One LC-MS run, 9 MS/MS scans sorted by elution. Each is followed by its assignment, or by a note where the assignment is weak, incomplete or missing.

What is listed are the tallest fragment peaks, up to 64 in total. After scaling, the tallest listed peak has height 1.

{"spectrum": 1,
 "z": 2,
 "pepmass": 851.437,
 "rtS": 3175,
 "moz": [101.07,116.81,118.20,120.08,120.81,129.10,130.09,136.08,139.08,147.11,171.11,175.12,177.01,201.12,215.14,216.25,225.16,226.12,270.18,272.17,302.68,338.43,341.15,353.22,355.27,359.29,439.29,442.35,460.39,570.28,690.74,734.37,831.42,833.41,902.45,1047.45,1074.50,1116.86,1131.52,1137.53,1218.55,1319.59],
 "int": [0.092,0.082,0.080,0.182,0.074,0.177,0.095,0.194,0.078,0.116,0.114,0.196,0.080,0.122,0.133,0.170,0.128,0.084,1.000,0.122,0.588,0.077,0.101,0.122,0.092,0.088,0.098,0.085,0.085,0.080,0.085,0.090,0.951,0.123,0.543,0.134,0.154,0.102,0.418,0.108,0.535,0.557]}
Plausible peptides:
1) IGVLTSGGDAPGM(ox)NAAVR: near certain, 98%
Modifications: oxidation on M13; Explained intensity: 57%; Backbone bonds with an ion: 10 of 17
Identified fragments:
- 270.18: b3
- 831.42: y8
- 1319.59: y14
- 902.45: y9
- 1218.55: y13
- 1131.52: y12
- 175.12: y1
- 1074.50: y11
- 215.14: int(LT)
- 171.11: b2
- 341.15: int(GDAP)
- 734.37: y7
- 226.12: int(APG)

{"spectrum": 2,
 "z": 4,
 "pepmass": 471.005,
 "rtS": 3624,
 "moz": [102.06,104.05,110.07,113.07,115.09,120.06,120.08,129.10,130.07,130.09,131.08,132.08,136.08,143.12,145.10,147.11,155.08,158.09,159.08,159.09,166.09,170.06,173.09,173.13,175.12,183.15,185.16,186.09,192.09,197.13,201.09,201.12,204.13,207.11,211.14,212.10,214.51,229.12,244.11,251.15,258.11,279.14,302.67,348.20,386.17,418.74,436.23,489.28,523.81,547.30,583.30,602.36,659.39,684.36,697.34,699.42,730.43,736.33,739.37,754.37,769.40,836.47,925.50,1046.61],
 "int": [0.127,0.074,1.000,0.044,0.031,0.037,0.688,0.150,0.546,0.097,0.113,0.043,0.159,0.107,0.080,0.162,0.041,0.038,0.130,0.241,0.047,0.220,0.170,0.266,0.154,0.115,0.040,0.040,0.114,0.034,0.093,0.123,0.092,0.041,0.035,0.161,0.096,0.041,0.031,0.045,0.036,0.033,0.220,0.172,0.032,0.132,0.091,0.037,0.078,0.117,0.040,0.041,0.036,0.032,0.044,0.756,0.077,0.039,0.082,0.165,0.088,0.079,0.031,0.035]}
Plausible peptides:
1) ASGTSFNAVPLHPNTVLR: very likely, 90%
Modifications: none; Explained intensity: 52%; Backbone bonds with an ion: 8 of 17
Identified fragments:
- 110.07: immonium H
- 699.42: y6
- 120.08: immonium F
- 173.13: int(TV-CO)
- 348.20: int(PLH)
- 212.10: int(PN)
- 175.12: y1
- 418.74: y7++
- 159.08: b2
- 201.12: int(TV)
- 183.15: int(PL-CO)
- 131.08: a2
- 836.47: y7
- 523.81: y9++
- 251.15: int(LH)
- 697.34: b14++
- 602.36: y5
- 186.09: int(NA)
- 736.33: b8
- 158.09: y1-NH3
- 211.14: int(PL)
- 1046.61: y9
- 197.13: int(VP)
- 386.17: b5-H2O

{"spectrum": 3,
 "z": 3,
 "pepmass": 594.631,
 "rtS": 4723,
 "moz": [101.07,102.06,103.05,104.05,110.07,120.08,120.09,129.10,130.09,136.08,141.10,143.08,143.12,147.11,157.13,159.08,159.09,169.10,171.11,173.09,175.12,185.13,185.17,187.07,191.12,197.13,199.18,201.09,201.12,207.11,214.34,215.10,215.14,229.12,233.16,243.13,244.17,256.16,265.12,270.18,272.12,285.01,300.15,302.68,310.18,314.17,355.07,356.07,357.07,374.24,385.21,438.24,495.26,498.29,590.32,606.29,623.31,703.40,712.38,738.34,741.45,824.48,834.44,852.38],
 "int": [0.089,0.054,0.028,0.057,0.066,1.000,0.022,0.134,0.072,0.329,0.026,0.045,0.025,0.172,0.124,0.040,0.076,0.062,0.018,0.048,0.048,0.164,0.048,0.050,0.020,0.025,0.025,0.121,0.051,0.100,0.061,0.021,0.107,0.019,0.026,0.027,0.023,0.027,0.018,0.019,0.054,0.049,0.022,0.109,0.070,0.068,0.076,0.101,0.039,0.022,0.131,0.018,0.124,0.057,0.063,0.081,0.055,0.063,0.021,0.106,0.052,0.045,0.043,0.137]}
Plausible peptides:
1) LAAEIVDAFNDQGGAYK: near certain, 99%
Modifications: none; Explained intensity: 70%; Backbone bonds with an ion: 12 of 16
Identified fragments:
- 120.08: immonium F
- 136.08: immonium Y
- 147.11: y1
- 185.13: b2
- 852.38: y8
- 129.10: y1-H2O
- 385.21: b4
- 157.13: a2
- 495.26: y5
- 201.09: int(AE)
- 215.14: int(EI-CO)
- 738.34: y7
- 101.07: immonium Q
- 606.29: y6-NH3
- 130.09: y1-NH3
- 310.18: y2
- 314.17: int(AEI)
- 498.29: b5
- 623.31: y6
- 272.12: int(AAE)
- 102.06: immonium E
- 187.07: int(DA)
- 173.09: int(AE-CO)
- 143.08: int(AA)
- 159.08: int(DA-CO)
- 243.13: int(EI)
- 256.16: b3
- 712.38: b7
- 215.10: int(VD)
- 438.24: y4

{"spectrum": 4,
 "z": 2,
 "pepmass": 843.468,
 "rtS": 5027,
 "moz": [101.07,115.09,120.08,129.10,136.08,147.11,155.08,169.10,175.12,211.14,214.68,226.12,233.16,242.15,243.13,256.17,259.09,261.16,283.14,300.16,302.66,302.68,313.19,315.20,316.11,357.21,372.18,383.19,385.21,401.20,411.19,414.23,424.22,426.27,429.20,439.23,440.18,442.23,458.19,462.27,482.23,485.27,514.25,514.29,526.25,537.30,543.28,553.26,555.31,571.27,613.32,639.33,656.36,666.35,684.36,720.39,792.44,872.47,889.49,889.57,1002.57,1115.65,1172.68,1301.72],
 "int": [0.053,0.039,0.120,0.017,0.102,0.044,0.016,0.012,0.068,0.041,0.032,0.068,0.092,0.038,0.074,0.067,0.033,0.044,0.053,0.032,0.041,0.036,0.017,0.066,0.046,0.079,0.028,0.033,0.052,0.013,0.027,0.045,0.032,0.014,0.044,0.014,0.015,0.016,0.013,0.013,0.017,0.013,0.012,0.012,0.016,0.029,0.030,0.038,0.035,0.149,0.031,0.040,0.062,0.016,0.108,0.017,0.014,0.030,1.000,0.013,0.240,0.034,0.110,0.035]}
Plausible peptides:
1) AAIEEGIIPGGGVAYIR: near certain, 99%
Modifications: none; Explained intensity: 69%; Backbone bonds with an ion: 8 of 16
Identified fragments:
- 889.49: y9
- 1002.57: y10
- 571.27: b6
- 1172.68: y12
- 684.36: b7
- 136.08: immonium Y
- 357.21: a4
- 243.13: int(IE)
- 175.12: y1
- 256.17: b3
- 656.36: a7
- 385.21: b4
- 316.11: int(EEG)
- 429.20: int(IEEG)
- 211.14: int(IP)
- 115.09: a2
- 553.26: b6-H2O
- 1301.72: y13
- 1115.65: y11
- 259.09: int(EE)
- 300.16: int(EGI)
- 872.47: y9-NH3
- 543.28: a6
- 372.18: int(IEE)
- 155.08: int(PG)
- 666.35: b7-H2O
- 439.23: int(PGGGVA)
- 792.44: y8
- 514.25: b5

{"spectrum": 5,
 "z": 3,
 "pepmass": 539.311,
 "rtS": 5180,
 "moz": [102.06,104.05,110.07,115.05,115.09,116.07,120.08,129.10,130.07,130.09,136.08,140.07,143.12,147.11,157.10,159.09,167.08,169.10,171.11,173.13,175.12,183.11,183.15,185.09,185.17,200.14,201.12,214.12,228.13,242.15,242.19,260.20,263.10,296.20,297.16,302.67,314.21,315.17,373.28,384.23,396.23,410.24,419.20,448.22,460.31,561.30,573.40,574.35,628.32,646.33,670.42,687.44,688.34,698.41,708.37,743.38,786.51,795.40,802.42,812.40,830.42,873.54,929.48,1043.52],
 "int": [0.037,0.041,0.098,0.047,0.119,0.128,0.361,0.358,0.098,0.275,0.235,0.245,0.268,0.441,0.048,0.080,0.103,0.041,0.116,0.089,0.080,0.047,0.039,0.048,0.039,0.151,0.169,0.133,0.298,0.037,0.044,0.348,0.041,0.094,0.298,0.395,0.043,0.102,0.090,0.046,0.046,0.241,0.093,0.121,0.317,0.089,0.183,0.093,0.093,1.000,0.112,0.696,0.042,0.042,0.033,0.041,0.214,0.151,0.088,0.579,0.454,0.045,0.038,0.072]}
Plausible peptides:
1) GGIRFDPSVNLSIIK: near certain, 99%
Modifications: none; Explained intensity: 76%; Backbone bonds with an ion: 12 of 14
Identified fragments:
- 646.33: b6
- 687.44: y6
- 812.40: b8-H2O
- 830.42: b8
- 147.11: y1
- 120.08: immonium F
- 129.10: y1-H2O
- 260.20: y2
- 460.31: y4
- 297.16: int(NLS-H2O)
- 228.13: b3
- 130.09: y1-NH3
- 143.12: int(GI-CO)
- 786.51: y7
- 573.40: y5
- 201.12: int(LS)
- 200.14: a3
- 214.12: int(VN)
- 171.11: int(GI)
- 670.42: y6-NH3
- 167.08: int(PS-H2O)
- 315.17: int(NLS)
- 296.20: int(LSI-H2O)
- 419.20: int(RFD)
- 628.32: b6-H2O
- 373.28: y3
- 173.13: int(LS-CO)
- 802.42: a8
- 1043.52: b10
- 185.09: int(PS)
- 157.10: int(PS-CO)
- 115.05: b2
- 183.11: int(LS-H2O)
- 384.23: b4
- 873.54: y8
- 242.19: y2-H2O
- 314.21: int(LSI)
- 743.38: b7
- 263.10: int(FD)
- 929.48: b9

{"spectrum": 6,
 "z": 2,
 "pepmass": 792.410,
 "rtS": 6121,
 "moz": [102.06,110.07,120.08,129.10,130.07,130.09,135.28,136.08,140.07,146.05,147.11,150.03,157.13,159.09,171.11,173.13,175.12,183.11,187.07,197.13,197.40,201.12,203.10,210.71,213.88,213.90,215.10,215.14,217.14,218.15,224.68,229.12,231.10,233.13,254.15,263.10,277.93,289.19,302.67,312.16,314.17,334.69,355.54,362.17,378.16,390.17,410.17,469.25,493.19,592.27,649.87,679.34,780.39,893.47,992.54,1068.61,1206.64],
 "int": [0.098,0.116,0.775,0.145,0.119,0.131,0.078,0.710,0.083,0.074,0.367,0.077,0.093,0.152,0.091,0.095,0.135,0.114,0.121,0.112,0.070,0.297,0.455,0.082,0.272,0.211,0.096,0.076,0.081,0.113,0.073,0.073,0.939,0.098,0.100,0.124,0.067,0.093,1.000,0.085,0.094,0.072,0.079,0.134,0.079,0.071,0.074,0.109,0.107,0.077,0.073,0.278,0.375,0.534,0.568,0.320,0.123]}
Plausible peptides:
1) TEFDVVLASFDAAAK: very likely, 90%
Modifications: none; Explained intensity: 52%; Backbone bonds with an ion: 9 of 14
Identified fragments:
- 231.10: b2
- 120.08: immonium F
- 992.54: y10
- 893.47: y9
- 203.10: a2
- 780.39: y8
- 147.11: y1
- 201.12: y2-NH3
- 129.10: y1-H2O
- 362.17: int(FDV)
- 130.09: y1-NH3
- 263.10: int(FD)
- 1206.64: y12
- 187.07: int(DA)
- 218.15: y2
- 493.19: b4
- 102.06: immonium E
- 215.10: int(DV)
- 314.17: int(DVV)
- 289.19: y3
- 378.16: b3
- 592.27: b5

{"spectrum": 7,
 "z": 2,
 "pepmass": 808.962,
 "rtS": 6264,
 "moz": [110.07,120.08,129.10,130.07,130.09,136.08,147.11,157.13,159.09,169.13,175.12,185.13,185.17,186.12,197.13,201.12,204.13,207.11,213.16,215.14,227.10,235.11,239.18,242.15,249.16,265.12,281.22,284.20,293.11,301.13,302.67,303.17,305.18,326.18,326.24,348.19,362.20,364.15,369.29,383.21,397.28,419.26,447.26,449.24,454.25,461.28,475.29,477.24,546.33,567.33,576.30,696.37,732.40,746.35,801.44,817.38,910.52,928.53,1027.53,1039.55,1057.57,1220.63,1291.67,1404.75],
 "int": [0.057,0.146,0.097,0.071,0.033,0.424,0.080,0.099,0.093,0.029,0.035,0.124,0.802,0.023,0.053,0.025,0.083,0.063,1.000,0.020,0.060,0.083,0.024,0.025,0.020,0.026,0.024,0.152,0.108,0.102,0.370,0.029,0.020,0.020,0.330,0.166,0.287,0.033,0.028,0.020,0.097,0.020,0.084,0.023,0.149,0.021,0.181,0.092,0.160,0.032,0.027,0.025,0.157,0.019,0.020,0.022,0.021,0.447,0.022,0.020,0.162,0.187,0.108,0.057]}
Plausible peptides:
1) IVIAYEPVWAIGTGK: likely, 70%
2) IVLAYEPVWAIGTGK: long shot, 25%
Mass alone cannot separate the I and L versions.
Identified fragments (best match):
- 213.16: b2
- 185.17: a2
- 928.53: y9
- 136.08: immonium Y
- 326.24: b3
- 362.20: y4
- 1220.63: y11
- 475.29: y5
- 348.19: int(IAY)
- 1057.57: y10
- 546.33: y6
- 732.40: y7
- 284.20: int(VIA)
- 454.25: int(PVWA)
- 185.13: int(IA)
- 293.11: int(YE)
- 1291.67: y12
- 157.13: int(IA-CO)
- 397.28: b4
- 129.10: y1-H2O
- 159.09: immonium W
- 477.24: int(IAYE)
- 447.26: int(VIAY)
- 204.13: y2
- 235.11: int(AY)
- 147.11: y1
- 207.11: int(AY-CO)
- 227.10: int(EP)
- 1404.75: y13
- 197.13: int(PV)
- 130.09: y1-NH3
- 364.15: int(AYE)
- 567.33: int(PVWAI)
- 169.13: int(PV-CO)
- 369.29: a4
- 265.12: int(YE-CO)
- 242.15: int(AIG)
- 186.12: y2-H2O
- 910.52: y9-H2O
- 383.21: int(PVW)
- 1039.55: y10-H2O
- 305.18: y3

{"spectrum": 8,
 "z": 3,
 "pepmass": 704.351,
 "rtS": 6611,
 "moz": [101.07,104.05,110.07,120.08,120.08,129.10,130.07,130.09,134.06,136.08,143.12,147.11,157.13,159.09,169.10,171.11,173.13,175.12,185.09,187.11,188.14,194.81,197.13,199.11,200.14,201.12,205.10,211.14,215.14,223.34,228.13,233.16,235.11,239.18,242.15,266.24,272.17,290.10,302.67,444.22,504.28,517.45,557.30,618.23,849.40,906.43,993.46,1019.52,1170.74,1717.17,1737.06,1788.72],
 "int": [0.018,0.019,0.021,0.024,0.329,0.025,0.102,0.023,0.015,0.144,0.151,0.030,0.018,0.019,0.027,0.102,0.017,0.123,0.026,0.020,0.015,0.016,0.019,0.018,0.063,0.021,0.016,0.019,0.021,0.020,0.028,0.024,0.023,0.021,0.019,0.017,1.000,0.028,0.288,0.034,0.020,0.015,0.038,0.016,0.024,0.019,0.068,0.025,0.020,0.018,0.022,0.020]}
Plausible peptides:
1) GILGYTDEAVVSSDFLGDPR: near certain, 99%
Modifications: none; Explained intensity: 65%; Backbone bonds with an ion: 9 of 19
Identified fragments:
- 272.17: y2
- 120.08: immonium F
- 143.12: a2
- 136.08: immonium Y
- 175.12: y1
- 171.11: b2
- 993.46: y9
- 557.30: y5
- 444.22: y4
- 290.10: int(SSD)
- 169.10: int(VS-H2O)
- 849.40: b8
- 187.11: int(VS)
- 504.28: b5
- 906.43: y8

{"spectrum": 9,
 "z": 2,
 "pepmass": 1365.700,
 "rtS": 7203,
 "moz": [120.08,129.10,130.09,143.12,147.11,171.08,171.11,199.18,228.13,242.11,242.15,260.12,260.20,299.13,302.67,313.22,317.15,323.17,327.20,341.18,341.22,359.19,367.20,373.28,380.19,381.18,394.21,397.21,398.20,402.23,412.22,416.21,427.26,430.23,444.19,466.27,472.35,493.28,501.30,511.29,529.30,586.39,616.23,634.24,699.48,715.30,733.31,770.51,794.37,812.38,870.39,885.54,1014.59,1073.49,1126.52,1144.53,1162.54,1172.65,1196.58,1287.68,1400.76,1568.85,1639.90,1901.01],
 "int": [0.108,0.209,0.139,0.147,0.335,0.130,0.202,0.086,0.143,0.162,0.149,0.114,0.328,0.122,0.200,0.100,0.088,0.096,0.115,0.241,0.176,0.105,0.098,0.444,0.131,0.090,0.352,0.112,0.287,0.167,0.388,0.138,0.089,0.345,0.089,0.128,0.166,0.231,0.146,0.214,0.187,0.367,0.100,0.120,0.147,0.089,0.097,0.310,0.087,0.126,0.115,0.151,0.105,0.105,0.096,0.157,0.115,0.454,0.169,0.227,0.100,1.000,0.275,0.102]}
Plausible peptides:
1) GLSTAVGDEGGFAPALDGTEDALNVIIK: near certain, 99%
Modifications: none; Explained intensity: 69%; Backbone bonds with an ion: 19 of 27
Identified fragments:
- 1568.85: y15
- 1172.65: y11
- 373.28: y3
- 412.22: b5-H2O
- 586.39: y5
- 430.23: b5
- 147.11: y1
- 260.20: y2
- 770.51: y7
- 1639.90: y16
- 341.18: b4-H2O
- 1287.68: y12
- 511.29: b6-H2O
- 129.10: y1-H2O
- 171.11: b2
- 529.30: b6
- 402.23: a5
- 472.35: y4
- 242.11: int(STA-H2O)
- 1144.53: b13-H2O
- 885.54: y8
- 143.12: a2
- 699.48: y6
- 501.30: a6
- 228.13: int(LN)
- 130.09: y1-NH3
- 812.38: b9-H2O
- 327.20: int(LNV)
- 1162.54: b13
- 260.12: int(STA)
- 397.21: int(PALD)
- 120.08: immonium F
- 1073.49: b12-H2O
- 1014.59: y9
- 359.19: b4
- 1901.01: y19
- 1400.76: y13

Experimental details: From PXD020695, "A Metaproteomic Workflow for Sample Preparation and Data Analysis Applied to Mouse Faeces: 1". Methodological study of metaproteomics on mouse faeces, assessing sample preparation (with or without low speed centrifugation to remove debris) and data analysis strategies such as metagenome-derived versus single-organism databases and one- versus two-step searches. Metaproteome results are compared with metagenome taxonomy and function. Experimental condition: organism: mouse gut metagenome; material: faeces. Protein digestion was performed with trypsin. MS/MS on Q Exactive HF, fragmentation by HCD.